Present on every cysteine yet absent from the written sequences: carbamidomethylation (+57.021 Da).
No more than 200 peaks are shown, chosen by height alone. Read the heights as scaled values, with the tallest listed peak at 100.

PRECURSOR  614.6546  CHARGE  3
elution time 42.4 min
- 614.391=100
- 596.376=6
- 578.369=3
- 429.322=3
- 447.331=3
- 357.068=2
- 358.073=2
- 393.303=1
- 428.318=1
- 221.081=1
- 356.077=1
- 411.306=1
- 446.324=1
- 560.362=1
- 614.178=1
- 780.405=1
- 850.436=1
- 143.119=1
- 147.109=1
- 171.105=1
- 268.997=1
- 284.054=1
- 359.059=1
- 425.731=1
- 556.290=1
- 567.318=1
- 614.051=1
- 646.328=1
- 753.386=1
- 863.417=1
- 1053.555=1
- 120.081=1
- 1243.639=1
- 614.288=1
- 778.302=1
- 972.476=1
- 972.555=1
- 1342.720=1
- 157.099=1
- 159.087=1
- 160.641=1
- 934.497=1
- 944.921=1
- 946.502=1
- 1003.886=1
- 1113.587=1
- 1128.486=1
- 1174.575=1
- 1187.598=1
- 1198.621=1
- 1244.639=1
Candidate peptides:
1) YLDWLTSIPWGIYSK - uncertain
Neutral mass: 1840.942 Da
Marked peaks:
567.318 y5
753.386 y6
850.436 y7
425.731 y7 2+
946.502 y8-NH3

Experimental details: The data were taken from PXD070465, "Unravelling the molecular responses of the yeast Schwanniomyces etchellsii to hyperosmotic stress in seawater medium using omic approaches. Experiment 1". Sample details: organism: Schwanniomyces etchellsii; strain: CECT 11406; material: yeast cells. The protease used was trypsin. Acquisition instrument: TripleTOF 6600+.